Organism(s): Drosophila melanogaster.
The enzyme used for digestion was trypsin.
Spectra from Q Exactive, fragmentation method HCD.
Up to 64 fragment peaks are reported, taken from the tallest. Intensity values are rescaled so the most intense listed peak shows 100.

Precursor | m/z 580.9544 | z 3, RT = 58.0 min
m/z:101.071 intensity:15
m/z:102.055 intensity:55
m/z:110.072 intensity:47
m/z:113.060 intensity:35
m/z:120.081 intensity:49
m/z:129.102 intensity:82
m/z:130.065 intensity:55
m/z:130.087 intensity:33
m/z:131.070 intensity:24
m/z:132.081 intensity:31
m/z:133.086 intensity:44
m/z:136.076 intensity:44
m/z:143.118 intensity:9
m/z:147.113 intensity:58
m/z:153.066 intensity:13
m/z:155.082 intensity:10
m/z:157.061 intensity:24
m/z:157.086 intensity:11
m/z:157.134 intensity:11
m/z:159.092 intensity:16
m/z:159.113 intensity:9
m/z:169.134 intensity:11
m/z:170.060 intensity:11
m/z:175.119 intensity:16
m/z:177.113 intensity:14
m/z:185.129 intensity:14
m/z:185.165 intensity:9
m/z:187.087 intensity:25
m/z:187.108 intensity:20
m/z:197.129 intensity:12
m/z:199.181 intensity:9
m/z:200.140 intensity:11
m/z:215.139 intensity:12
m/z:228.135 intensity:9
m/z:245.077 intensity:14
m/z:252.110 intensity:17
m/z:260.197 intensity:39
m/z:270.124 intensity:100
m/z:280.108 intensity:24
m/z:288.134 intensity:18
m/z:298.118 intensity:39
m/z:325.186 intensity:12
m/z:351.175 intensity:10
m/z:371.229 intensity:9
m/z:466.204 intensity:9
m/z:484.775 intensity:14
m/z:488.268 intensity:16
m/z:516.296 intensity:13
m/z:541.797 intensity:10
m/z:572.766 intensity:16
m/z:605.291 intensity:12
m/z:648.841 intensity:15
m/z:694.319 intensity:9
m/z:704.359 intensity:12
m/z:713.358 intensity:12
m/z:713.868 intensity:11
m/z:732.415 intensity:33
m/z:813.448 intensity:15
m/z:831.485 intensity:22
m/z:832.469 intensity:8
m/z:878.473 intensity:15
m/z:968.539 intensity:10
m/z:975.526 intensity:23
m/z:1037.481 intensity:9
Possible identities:
1. EWEDVNHVTLEELK	confident
Modifications: none; Formula: C77H117N19O27; Precursor error: +2.7 ppm; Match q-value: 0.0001; From protein: Protein peanut (pnut, P40797); Residues: 501-514; Taxon: Drosophila melanogaster; Precursor neutral mass: 1739.841 Da; Residues whose order the peaks leave open: E1-E3, D4-V5, T9-E12
Identified fragments: 129.102 y1-H2O, 147.113 y1, 102.055 a1, 110.072 Imm-H, 260.197 y2, 298.118 b2-H2O, 130.087 y1-NH3, 732.415 y6, 831.485 y7, 288.134 a2, 159.092 Imm-W, 648.841 y11^2+, 484.775 y8^2+, 704.359 y12-H2O^2+, 968.539 y8, 541.797 y9^2+, 351.175 internal-VNH, 371.229 y3-H2O, 466.204 internal-DVNH